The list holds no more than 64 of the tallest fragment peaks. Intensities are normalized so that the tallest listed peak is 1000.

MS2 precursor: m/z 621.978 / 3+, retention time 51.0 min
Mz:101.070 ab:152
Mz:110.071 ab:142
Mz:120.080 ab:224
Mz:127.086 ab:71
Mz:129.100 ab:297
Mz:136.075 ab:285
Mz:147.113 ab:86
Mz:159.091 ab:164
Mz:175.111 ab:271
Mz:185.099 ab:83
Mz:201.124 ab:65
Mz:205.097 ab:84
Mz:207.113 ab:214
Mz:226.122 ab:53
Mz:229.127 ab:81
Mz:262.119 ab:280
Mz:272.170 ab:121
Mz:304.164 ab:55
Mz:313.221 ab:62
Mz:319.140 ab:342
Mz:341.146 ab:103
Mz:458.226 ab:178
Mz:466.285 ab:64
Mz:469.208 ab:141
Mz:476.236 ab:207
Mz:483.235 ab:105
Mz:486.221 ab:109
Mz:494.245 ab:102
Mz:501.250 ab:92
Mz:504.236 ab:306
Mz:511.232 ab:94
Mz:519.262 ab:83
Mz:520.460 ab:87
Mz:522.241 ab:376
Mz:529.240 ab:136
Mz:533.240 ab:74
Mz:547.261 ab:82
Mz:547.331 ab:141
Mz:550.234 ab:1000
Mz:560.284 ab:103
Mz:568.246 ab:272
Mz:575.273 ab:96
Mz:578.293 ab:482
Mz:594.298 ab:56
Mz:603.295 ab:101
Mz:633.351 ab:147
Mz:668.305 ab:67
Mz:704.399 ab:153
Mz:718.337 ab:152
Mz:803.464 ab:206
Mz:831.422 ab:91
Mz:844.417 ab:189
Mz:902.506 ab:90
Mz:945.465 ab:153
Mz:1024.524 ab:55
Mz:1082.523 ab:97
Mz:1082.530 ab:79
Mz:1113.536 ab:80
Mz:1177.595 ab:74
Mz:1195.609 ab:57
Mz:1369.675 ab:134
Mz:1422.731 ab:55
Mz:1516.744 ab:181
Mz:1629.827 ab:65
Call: AYIFSSLHNIGEELDR [very strong]
Modifications: none
Elemental formula: C83H126N22O27
Cleavages seen: 8 of 15
Precursor neutral mass: 1862.912 Da
Interpreted peaks:
Mz:101.070 ab:152 ion:?
Mz:110.071 ab:142 ion:imm H
Mz:120.080 ab:224 ion:imm F
Mz:127.086 ab:71 ion:?
Mz:129.100 ab:297 ion:?
Mz:136.075 ab:285 ion:imm Y
Mz:147.113 ab:86 ion:?
Mz:159.091 ab:164 ion:?
Mz:175.111 ab:271 ion:?
Mz:185.099 ab:83 ion:?
Mz:201.124 ab:65 ion:?
Mz:205.097 ab:84 ion:?
Mz:207.113 ab:214 ion:a2
Mz:226.122 ab:53 ion:?
Mz:229.127 ab:81 ion:?
Mz:262.119 ab:280 ion:?
Mz:272.170 ab:121 ion:?
Mz:304.164 ab:55 ion:?
Mz:313.221 ab:62 ion:?
Mz:319.140 ab:342 ion:?
Mz:341.146 ab:103 ion:?
Mz:458.226 ab:178 ion:?
Mz:466.285 ab:64 ion:?
Mz:469.208 ab:141 ion:?
Mz:476.236 ab:207 ion:?
Mz:483.235 ab:105 ion:?
Mz:486.221 ab:109 ion:?
Mz:494.245 ab:102 ion:?
Mz:501.250 ab:92 ion:?
Mz:504.236 ab:306 ion:?
Mz:511.232 ab:94 ion:?
Mz:519.262 ab:83 ion:?
Mz:520.460 ab:87 ion:?
Mz:522.241 ab:376 ion:?
Mz:529.240 ab:136 ion:?
Mz:533.240 ab:74 ion:?
Mz:547.261 ab:82 ion:?
Mz:547.331 ab:141 ion:?
Mz:550.234 ab:1000 ion:?
Mz:560.284 ab:103 ion:?
Mz:568.246 ab:272 ion:?
Mz:575.273 ab:96 ion:?
Mz:578.293 ab:482 ion:?
Mz:594.298 ab:56 ion:?
Mz:603.295 ab:101 ion:?
Mz:633.351 ab:147 ion:?
Mz:668.305 ab:67 ion:?
Mz:704.399 ab:153 ion:?
Mz:718.337 ab:152 ion:y6
Mz:803.464 ab:206 ion:?
Mz:831.422 ab:91 ion:y7
Mz:844.417 ab:189 ion:?
Mz:902.506 ab:90 ion:?
Mz:945.465 ab:153 ion:y8
Mz:1024.524 ab:55 ion:?
Mz:1082.523 ab:97 ion:y9
Mz:1082.530 ab:79 ion:?
Mz:1113.536 ab:80 ion:?
Mz:1177.595 ab:74 ion:y10-H2O
Mz:1195.609 ab:57 ion:y10
Mz:1369.675 ab:134 ion:y12
Mz:1422.731 ab:55 ion:?
Mz:1516.744 ab:181 ion:y13
Mz:1629.827 ab:65 ion:y14

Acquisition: Peptides were produced with trypsin as the protease.